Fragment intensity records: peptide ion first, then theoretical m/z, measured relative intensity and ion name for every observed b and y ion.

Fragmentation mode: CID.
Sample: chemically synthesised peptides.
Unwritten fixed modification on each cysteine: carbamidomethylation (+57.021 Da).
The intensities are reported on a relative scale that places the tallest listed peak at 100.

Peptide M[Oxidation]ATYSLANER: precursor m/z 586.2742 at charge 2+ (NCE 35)
  219.080 = 50 <b2+>
  301.666 = 14 <y5++>
  304.162 = 9 <y2+>
  320.127 = 23 <b3+>
  418.204 = 32 <y3+>
  483.191 = 9 <b4+>
  489.242 = 55 <y4+>
  570.223 = 9 <b5+>
  602.326 = 32 <y5+>
  683.307 = 9 <b6+>
  689.358 = 86 <y6+>
  754.344 = 9 <b7+>
  852.421 = 100 <y7+>
  953.469 = 68 <y8+>
  1024.506 = 5 <y9+>

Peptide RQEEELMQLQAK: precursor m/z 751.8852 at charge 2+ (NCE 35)
  218.150 = 11 <y2+>
  285.167 = 4 <b2+>
  346.208 = 19 <y3+>
  393.193 = 11 <b6++>
  414.210 = 19 <b3+>
  416.241 = 7 <y7++>
  458.713 = 15 <b7++>
  459.293 = 37 <y4+>
  522.743 = 15 <b8++>
  543.252 = 30 <b4+>
  545.284 = 7 <y9++>
  579.285 = 52 <b9++>
  587.351 = 37 <y5+>
  609.805 = 7 <y10++>
  643.314 = 11 <b10++>
  672.295 = 74 <b5+>
  673.835 = 19 <y11++>
  678.832 = 41 <b11++>
  718.392 = 26 <y6+>
  785.379 = 89 <b6+>
  831.476 = 26 <y7+>
  916.419 = 93 <b7+>
  960.518 = 22 <y8+>
  1044.478 = 100 <b8+>
  1089.561 = 19 <y9+>
  1157.562 = 78 <b9+>
  1218.604 = 4 <y10+>
  1285.620 = 93 <b10+>
  1346.662 = 7 <y11+>
  1356.658 = 59 <b11+>

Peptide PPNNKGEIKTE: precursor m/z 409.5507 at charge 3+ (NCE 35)
  148.060 = 6 <y1+>
  195.113 = 4 <b2+>
  249.108 = 11 <y2+>
  276.150 = 2 <b5++>
  304.661 = 3 <b6++>
  309.156 = 6 <b3+>
  338.679 = 4 <y6++>
  369.182 = 12 <b7++>
  377.203 = 35 <y3+>
  402.727 = 5 <y7++>
  423.199 = 7 <b4+>
  425.725 = 6 <b8++>
  459.748 = 3 <y8++>
  489.772 = 42 <b9++>
  490.287 = 58 <y4+>
  516.770 = 15 <y9++>
  540.296 = 15 <b10++>
  551.294 = 22 <b5+>
  565.296 = 100 <y10++>
  619.330 = 4 <y5+>
  676.351 = 18 <y6+>
  737.358 = 2 <b7+>
  850.442 = 3 <b8+>
  918.489 = 1 <y8+>

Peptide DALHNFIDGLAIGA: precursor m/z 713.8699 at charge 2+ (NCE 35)
  260.160 = 5 <y3+>
  331.198 = 7 <y4+>
  501.303 = 3 <y6+>
  548.775 = 9 <b10++>
  584.293 = 100 <b11++>
  616.330 = 5 <y7+>
  620.838 = 1 <y12++>
  640.835 = 100 <b12++>
  656.356 = 5 <y13++>
  669.346 = 34 <b13++>
  698.326 = 8 <b6+>
  729.414 = 1 <y8+>
  811.410 = 9 <b7+>
  926.437 = 5 <b8+>
  983.458 = 2 <b9+>
  1096.542 = 24 <b10+>
  1167.579 = 41 <b11+>

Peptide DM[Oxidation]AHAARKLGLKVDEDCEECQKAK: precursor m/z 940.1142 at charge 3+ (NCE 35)
  542.203 = 8 <b5+>
  590.816 = 23 <b11++>
  634.334 = 31 <y5+>
  648.763 = 15 <y10++>
  654.864 = 46 <b12++>
  704.398 = 54 <b13++>
  706.277 = 15 <y11++>
  755.811 = 8 <y12++>
  761.912 = 100 <b14++>
  763.377 = 54 <y6+>
  819.859 = 23 <y13++>
  826.433 = 38 <b15++>
  876.401 = 77 <y14++>
  883.946 = 77 <b16++>
  892.419 = 62 <y7+>
  897.436 = 92 <b8+>
  904.911 = 38 <y15++>
  961.453 = 8 <y16++>
  1010.520 = 8 <b9+>
  1028.483 = 31 <b18++>
  1052.450 = 100 <y8+>
  1093.004 = 46 <b19++>
  1139.070 = 15 <y19++>
  1167.477 = 38 <y9+>
  1174.589 = 31 <y20++>
  1180.625 = 15 <b11+>
  1237.049 = 46 <b21++>
  1243.118 = 8 <y21++>
  1278.636 = 15 <y22++>
  1296.520 = 54 <y10+>
  1301.096 = 31 <b22++>
  1411.546 = 38 <y11+>
  1510.615 = 31 <y12+>

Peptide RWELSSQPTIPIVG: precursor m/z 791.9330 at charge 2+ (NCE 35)
  385.245 = 38 <y4+>
  498.329 = 1 <y5+>
  585.314 = 2 <b4+>
  599.814 = 5 <b10++>
  648.341 = 4 <b11++>
  672.346 = 2 <b5+>
  696.429 = 23 <y7+>
  704.883 = 9 <b12++>
  754.417 = 38 <b13++>
  759.378 = 2 <b6+>
  887.437 = 26 <b7+>
  998.552 = 1 <y10+>
  1085.537 = 2 <b9+>
  1198.621 = 100 <b10+>
  1408.758 = 1 <b12+>

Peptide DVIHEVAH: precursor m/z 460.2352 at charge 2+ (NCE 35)
  156.077 = 30 <y1+>
  215.103 = 27 <b2+>
  227.114 = 8 <y2+>
  228.116 = 2 <y4++>
  296.646 = 35 <y5++>
  326.182 = 9 <y3+>
  328.187 = 5 <b3+>
  347.182 = 1 <b6++>
  353.188 = 100 <y6++>
  382.701 = 4 <b7++>
  402.722 = 21 <y7++>
  455.225 = 5 <y4+>
  465.246 = 2 <b4+>
  592.284 = 68 <y5+>
  594.288 = 10 <b5+>
  693.357 = 13 <b6+>
  705.368 = 27 <y6+>
  764.394 = 39 <b7+>

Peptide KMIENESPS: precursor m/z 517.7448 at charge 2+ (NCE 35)
  203.103 = 50 <y2+>
  260.143 = 1 <b2+>
  290.135 = 14 <y3+>
  373.227 = 8 <b3+>
  416.697 = 2 <b7++>
  419.177 = 2 <y4+>
  465.223 = 14 <b8++>
  502.269 = 11 <b4+>
  533.220 = 5 <y5+>
  616.312 = 3 <b5+>
  662.263 = 8 <y6+>
  745.355 = 19 <b6+>
  775.347 = 4 <y7+>
  832.387 = 100 <b7+>

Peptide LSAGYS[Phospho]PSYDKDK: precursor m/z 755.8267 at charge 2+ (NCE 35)
  262.140 = 7 <y2+>
  272.160 = 5 <b3+>
  329.182 = 6 <b4+>
  378.182 = 1 <y6++>
  390.235 = 19 <y3+>
  426.709 = 3 <y7++>
  492.245 = 10 <b5+>
  505.262 = 13 <y4+>
  510.208 = 5 <y8++>
  591.739 = 5 <y9++>
  620.250 = 19 <y10++>
  625.260 = 3 <b11++>
  655.769 = 84 <y11++>
  659.244 = 9 <b6+>
  668.325 = 12 <y5+>
  682.774 = 8 <b12++>
  699.285 = 36 <y12++>
  843.328 = 2 <b8+>
  852.410 = 100 <y7+>
  1006.392 = 4 <b9+>
  1019.408 = 20 <y8+>
  1121.419 = 15 <b10+>
  1182.471 = 4 <y9+>
  1239.493 = 8 <y10+>
  1249.514 = 6 <b11+>
  1310.530 = 4 <y11+>
  1364.541 = 7 <b12+>